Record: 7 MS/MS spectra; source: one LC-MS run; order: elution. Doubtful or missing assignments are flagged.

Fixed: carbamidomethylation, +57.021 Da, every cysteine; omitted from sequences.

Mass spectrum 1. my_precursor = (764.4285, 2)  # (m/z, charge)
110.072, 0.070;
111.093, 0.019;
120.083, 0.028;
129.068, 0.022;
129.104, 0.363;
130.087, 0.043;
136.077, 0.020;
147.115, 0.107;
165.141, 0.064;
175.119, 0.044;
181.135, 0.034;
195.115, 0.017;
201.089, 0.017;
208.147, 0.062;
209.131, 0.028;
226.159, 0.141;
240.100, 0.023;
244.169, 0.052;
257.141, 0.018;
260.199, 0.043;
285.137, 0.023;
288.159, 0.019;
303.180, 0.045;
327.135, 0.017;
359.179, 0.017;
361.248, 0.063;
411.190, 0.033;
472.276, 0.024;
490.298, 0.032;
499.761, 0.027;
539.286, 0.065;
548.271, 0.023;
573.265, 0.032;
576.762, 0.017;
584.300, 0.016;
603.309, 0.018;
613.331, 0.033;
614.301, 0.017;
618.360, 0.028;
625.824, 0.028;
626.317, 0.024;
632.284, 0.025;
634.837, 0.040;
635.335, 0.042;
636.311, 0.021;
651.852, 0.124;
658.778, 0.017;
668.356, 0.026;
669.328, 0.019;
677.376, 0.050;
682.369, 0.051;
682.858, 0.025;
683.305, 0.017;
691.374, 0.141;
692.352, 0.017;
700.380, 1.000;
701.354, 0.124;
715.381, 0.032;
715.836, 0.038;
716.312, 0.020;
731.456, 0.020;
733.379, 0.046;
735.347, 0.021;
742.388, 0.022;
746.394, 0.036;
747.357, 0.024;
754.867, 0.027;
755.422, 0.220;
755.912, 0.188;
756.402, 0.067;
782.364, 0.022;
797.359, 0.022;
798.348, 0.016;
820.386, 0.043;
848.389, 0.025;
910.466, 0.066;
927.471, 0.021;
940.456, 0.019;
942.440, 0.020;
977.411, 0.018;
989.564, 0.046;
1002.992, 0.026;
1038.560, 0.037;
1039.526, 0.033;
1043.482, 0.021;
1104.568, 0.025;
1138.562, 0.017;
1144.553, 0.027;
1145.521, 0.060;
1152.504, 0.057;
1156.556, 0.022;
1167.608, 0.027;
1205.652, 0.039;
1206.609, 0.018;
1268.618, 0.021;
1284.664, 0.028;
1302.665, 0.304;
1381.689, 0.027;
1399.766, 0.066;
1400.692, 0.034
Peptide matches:
* KPPTDEELKETIK: 0.99
PTMs: none | Chemical formula: C67H114N16O24 | Source protein: Protein DEK (DEK, P35659) | Organism: Homo sapiens | Stretches of unproven order: none
Fragment matches:
147.115 y1
260.199 y2
361.248 y3
490.298 y4
731.456 y6
989.564 y8
1104.568 y9
1205.652 y10
603.309 y10++
1302.665 y11
651.852 y11++
1399.766 y12
700.380 y12++
226.159 b2
539.286 b5
797.359 b7
910.466 b8
1038.560 b9
1167.608 b10
584.300 b10++
1268.618 b11
634.837 b11++
691.374 b12++
129.104 y1-H2O
130.087 y1-NH3
472.276 y4-H2O
1284.664 y11-H2O
208.147 b2-H2O
209.131 b2-NH3
625.824 b11-H2O++
626.317 b11-NH3++
682.369 b12-H2O++
682.858 b12-NH3++
755.422 prec-H2O++
755.912 prec-NH3++
195.115 int(PP)
411.190 int(PPTD)
635.335 b11++ isotope

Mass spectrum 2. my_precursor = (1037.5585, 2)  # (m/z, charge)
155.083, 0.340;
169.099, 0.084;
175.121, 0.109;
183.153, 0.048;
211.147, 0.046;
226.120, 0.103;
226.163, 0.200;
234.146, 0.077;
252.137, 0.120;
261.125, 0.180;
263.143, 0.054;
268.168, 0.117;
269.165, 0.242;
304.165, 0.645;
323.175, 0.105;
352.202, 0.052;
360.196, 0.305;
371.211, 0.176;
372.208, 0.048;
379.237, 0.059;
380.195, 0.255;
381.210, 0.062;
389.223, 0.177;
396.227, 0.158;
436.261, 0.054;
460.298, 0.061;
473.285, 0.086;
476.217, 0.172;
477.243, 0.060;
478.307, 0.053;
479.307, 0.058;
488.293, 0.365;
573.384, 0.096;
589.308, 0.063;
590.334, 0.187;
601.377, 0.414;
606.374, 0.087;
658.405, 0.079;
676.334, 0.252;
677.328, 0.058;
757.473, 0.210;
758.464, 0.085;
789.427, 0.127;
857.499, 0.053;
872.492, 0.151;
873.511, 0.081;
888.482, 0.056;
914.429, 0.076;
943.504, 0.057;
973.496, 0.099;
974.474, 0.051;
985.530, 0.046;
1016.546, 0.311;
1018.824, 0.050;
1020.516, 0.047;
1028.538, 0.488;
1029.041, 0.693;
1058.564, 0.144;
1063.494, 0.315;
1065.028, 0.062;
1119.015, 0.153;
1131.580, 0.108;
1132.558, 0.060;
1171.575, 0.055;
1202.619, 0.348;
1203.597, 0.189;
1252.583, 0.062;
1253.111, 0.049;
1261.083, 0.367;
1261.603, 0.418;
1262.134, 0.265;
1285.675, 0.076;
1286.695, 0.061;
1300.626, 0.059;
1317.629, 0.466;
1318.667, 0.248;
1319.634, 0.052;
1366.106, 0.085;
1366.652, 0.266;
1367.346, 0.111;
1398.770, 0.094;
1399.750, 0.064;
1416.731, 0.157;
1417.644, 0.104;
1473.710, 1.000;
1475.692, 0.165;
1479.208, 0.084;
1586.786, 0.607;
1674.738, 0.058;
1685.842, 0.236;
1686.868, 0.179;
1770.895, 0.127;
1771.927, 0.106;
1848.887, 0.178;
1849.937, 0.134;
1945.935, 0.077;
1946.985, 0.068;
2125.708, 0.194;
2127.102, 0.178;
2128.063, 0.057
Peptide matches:
* QPLYSSIVTVEASKPNGQR: 0.45
* something else: 0.55
Fragment matches:
175.121 y1
360.196 y3
1285.675 y12
1398.770 y13
226.120 b2
589.308 b5
676.334 b6
789.427 b7
888.482 b8
1771.927 b17
1028.538 prec-H2O++
1029.041 prec-NH3++

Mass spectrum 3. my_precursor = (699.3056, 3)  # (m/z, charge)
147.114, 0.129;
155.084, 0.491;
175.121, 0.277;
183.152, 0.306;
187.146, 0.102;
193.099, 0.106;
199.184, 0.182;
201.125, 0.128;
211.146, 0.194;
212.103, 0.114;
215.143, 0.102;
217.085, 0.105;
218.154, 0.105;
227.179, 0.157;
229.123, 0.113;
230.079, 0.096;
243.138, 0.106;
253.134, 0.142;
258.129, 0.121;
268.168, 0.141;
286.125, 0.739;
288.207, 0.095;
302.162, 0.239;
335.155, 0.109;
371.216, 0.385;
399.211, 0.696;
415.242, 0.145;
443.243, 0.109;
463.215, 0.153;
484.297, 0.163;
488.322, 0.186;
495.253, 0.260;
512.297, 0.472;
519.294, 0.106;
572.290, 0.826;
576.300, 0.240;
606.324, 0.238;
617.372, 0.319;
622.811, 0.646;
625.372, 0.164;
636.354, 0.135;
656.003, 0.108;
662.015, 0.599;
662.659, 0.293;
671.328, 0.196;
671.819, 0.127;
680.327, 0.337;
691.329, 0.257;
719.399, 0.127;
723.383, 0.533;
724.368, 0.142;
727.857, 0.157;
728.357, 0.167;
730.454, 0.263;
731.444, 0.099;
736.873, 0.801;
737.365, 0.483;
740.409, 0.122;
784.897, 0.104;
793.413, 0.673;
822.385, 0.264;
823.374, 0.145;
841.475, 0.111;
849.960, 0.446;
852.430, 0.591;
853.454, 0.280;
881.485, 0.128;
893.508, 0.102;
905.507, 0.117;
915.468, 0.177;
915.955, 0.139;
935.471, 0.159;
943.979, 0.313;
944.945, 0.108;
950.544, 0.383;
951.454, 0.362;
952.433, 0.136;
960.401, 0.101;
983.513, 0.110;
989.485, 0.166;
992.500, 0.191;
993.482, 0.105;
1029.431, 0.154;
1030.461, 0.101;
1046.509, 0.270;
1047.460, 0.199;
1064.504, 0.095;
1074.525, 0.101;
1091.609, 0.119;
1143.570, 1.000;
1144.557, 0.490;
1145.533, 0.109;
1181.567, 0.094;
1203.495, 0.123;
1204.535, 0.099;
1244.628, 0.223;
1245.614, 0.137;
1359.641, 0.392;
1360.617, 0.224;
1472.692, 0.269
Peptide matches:
* EDPNYYSYLEMDLQCR: 0.90
PTMs: only the fixed ones | Chemical formula: C90H130N22O32S2 | Source protein: Plexin-B2 (PLXNB2, O15031) | Organism: Homo sapiens | Stretches of unproven order: E1-Y8, L9-M11
Fragment matches:
175.121 y1
335.155 y2
463.215 y3
576.300 y4
691.329 y5
1064.504 y8
217.085 a2
Further peaks fit a co-eluting peptide: IPGMLIIDTPGHESFSNLR [z=3] - b2 211.146, b3 268.168, y2 288.207, b4 399.211, b5 512.297, y5 636.354, y7 852.430, y10 1143.570, y11 1244.628, y12 1359.641

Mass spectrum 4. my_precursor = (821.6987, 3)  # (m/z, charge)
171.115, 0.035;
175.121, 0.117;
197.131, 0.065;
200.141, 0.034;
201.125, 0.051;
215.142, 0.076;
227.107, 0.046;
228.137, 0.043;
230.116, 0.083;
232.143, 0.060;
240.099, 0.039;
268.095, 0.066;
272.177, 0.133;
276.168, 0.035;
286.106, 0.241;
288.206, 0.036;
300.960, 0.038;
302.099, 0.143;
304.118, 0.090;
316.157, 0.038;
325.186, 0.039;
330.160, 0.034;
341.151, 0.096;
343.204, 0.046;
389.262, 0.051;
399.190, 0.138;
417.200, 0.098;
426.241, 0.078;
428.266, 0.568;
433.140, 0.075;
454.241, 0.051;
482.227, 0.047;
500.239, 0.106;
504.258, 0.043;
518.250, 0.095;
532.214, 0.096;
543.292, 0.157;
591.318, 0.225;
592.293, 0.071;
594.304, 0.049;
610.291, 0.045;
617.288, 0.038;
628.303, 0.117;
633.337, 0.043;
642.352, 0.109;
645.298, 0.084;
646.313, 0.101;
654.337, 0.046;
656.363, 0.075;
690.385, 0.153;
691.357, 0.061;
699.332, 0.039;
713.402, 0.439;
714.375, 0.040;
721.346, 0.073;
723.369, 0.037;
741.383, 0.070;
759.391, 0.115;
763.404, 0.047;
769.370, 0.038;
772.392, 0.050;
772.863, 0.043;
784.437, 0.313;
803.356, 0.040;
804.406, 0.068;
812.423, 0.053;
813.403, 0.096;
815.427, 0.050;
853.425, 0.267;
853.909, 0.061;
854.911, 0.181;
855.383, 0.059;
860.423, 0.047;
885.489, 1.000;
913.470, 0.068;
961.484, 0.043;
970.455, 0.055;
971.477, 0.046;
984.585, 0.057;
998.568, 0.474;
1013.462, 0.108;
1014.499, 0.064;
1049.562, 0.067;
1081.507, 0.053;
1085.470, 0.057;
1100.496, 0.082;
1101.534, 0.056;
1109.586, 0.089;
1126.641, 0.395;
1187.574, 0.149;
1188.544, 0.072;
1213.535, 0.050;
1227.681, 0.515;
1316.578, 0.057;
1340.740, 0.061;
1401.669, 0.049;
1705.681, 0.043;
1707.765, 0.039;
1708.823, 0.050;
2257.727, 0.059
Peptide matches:
* DGEMVLLDGGCESSCYVSDITR: 0.90
PTMs: only the fixed ones | Chemical formula: C99H159N27O40S3 | Source protein: Xaa-Pro aminopeptidase 3 (XPNPEP3, Q9NQH7) | Organism: Homo sapiens | Stretches of unproven order: D1-E3, D8-C11, E12-S13, S18-I20
Fragment matches:
175.121 y1
276.168 y2
591.318 y5
690.385 y6
853.425 y7
1013.462 y8
1100.496 y9
1316.578 y11
1705.681 y15
302.099 b3
433.140 b4
532.214 b5
645.298 b6
855.383 b8-H2O

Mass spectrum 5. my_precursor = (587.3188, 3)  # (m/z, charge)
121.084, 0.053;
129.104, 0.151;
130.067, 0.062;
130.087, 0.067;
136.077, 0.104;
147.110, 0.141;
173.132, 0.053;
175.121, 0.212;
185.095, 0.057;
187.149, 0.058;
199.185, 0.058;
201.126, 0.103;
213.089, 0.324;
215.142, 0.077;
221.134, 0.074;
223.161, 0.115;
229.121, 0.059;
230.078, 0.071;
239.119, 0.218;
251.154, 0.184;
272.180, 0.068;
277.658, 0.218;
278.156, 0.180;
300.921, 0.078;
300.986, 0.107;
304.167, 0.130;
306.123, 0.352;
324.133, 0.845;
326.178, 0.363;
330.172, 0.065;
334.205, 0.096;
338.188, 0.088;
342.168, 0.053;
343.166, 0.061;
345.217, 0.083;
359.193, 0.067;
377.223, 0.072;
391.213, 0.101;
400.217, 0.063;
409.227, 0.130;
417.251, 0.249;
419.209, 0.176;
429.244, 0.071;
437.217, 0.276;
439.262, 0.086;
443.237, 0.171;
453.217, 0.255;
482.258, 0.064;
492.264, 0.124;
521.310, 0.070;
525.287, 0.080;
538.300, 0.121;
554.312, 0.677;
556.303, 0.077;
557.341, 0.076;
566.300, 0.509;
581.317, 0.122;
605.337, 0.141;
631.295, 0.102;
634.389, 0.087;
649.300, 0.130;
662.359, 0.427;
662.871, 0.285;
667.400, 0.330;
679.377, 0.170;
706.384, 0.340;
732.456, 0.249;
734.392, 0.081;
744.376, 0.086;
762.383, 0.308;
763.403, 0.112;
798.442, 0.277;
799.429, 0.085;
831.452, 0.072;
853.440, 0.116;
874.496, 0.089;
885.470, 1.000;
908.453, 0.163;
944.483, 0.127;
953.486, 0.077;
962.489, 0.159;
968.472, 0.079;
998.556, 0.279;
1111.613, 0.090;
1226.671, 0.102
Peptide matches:
* EGHLPDLLSMIHIER: 0.99
PTMs: none | Chemical formula: C77H126N22O23S | Source protein: Y+L amino acid transporter 2 (SLC7A6, Q92536) | Organism: Homo sapiens | Stretches of unproven order: E1-H3
Fragment matches:
175.121 y1
304.167 y2
417.251 y3
554.312 y4
277.658 y4++
667.400 y5
334.205 y5++
798.442 y6
885.470 y7
443.237 y7++
998.556 y8
1226.671 y10
662.359 y11++
324.133 b3
437.217 b4
649.300 b6
762.383 b7
962.489 b9
400.217 y3-NH3
391.213 y6-NH3++
306.123 b3-H2O
419.209 b4-H2O
631.295 b6-H2O
744.376 b7-H2O
944.483 b9-H2O
409.227 a4
734.392 a7
581.317 prec-H2O+++
173.132 int(LS-CO)
185.095 int(PD-CO)
201.126 int(LS)
213.089 int(PD)
229.121 int(DL)
251.154 int(HL)
439.262 int(LPDL)
Further peaks fit a co-eluting peptide: THVDILNDFTLDVMK [z=3] - y2 278.156, b3 338.188, y3 377.223, b4 453.217, b5 566.300, y5 605.337, y6 706.384, b8 908.453

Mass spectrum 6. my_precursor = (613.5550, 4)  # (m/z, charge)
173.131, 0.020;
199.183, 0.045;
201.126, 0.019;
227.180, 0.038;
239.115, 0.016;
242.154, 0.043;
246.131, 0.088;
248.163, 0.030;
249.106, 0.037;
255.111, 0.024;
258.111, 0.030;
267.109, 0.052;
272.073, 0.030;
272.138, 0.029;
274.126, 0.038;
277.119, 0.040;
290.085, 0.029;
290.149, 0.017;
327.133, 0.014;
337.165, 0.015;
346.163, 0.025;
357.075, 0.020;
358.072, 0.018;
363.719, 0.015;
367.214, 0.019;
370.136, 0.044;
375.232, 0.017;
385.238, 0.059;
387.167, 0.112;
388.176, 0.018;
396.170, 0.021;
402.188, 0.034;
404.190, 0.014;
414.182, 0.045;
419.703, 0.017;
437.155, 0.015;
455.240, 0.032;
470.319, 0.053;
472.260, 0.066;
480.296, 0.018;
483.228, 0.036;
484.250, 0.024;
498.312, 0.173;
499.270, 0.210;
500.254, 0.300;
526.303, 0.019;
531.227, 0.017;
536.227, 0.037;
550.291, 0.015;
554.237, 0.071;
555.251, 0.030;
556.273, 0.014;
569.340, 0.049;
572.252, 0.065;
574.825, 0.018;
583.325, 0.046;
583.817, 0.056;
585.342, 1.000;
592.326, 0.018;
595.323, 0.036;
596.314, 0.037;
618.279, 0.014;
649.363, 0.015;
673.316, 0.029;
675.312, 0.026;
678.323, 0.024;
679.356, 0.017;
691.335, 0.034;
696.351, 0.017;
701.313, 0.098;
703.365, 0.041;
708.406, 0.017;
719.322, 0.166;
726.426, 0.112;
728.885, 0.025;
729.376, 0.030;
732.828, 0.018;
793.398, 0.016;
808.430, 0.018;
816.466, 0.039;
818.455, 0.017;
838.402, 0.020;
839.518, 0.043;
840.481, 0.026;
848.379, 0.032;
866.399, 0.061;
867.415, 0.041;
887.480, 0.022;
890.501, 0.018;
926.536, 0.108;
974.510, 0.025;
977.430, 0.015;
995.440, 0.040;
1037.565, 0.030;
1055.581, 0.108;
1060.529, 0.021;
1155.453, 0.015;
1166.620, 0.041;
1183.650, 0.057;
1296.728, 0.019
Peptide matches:
* EHFGTFFECLQESLLDLHTK: 0.99
PTMs: only the fixed ones | Chemical formula: C111H163N27O34S | Source protein: Small subunit processome component 20 homolog (UTP20, O75691) | Organism: Homo sapiens | Stretches of unproven order: E1-H2, G4-T5, L15-D16, L17-H18, T19-K20
Fragment matches:
248.163 y2
498.312 y4
726.426 y6
363.719 y6++
839.518 y7
926.536 y8
1055.581 y9
1183.650 y10
592.326 y10++
1296.728 y11
728.885 y12++
793.398 y13++
267.109 b2
414.182 b3
572.252 b5
719.322 b6
866.399 b7
995.440 b8
1155.453 b9
977.430 b16++
367.214 y3-H2O
480.296 y4-H2O
595.323 y5-H2O
596.314 y5-NH3
708.406 y6-H2O
1037.565 y9-H2O
1166.620 y10-NH3
583.325 y10-H2O++
583.817 y10-NH3++
249.106 b2-H2O
396.170 b3-H2O
554.237 b5-H2O
701.313 b6-H2O
848.379 b7-H2O
239.115 a2
838.402 a7
437.155 int(FEC)
531.227 int(ECLQ)

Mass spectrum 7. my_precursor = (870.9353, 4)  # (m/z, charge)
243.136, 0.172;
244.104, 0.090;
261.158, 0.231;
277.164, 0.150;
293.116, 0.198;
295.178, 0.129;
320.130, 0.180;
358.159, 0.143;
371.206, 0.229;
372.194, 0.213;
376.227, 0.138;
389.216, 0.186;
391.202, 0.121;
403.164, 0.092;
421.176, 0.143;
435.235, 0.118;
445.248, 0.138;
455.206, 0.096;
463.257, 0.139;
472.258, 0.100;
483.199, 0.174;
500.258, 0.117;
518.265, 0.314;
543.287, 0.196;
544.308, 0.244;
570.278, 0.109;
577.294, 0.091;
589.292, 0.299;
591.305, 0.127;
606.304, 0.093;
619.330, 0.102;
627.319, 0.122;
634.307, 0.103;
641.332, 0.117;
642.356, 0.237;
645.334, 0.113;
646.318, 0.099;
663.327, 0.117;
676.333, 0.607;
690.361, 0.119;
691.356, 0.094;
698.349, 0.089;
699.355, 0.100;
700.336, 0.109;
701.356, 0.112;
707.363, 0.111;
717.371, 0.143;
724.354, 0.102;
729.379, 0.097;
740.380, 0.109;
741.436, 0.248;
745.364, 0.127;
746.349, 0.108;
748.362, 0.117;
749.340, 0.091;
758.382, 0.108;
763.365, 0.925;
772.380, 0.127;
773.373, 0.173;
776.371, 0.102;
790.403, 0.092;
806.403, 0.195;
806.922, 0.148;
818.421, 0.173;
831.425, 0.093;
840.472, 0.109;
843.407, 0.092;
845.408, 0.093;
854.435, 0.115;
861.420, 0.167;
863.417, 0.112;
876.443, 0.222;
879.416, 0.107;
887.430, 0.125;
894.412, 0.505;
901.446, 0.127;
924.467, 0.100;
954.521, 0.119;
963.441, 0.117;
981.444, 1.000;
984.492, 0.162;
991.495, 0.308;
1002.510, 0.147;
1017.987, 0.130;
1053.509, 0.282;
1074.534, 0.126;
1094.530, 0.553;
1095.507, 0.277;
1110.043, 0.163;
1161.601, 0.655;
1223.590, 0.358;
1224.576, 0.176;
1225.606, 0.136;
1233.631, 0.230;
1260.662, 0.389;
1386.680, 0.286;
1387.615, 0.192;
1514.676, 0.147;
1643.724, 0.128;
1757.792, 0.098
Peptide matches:
* IVYSVGAQTTAGWNYLLEQYELSMSSAEQNK: 0.90
PTMs: none | Chemical formula: C154H234N38O52S | Source protein: Endoplasmic reticulum aminopeptidase 2 (ERAP2, Q6P179) | Organism: Homo sapiens | Stretches of unproven order: I1-Y3, V5-L17, Q19-Y20, N30-K31
Fragment matches:
261.158 y2
389.216 y3
518.265 y4
589.292 y5
676.333 y6
763.365 y7
894.412 y8
981.444 y9
1094.530 y10
1223.590 y11
1514.676 y13
1643.724 y14
376.227 b3
463.257 b4
371.206 y3-H2O
372.194 y3-NH3
500.258 y4-H2O
745.364 y7-H2O
746.349 y7-NH3
963.441 y9-H2O
749.340 y13-NH3++
1387.615 y24-NH3++
445.248 b4-H2O
544.308 b5-H2O
1002.510 b10-H2O
1074.534 b11-NH3
391.202 int(NYL)
403.164 int(EQY-H2O)
421.176 int(EQY)

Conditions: In terms of species, the sample is from Homo sapiens. Human proximal tubular HK-2 cells were exposed to sodium oxalate (with sodium selenite also studied) to investigate oxalate-induced injury and ferroptosis by label-free proteomics. These runs hold untreated HK-2 cells and sodium oxalate-treated cells, three replicates each. Sample details: strain: HK-2; material: cells; treatment: sodium oxalate. Peptides were generated by digestion with trypsin. Run on Q Exactive, fragmented with HCD.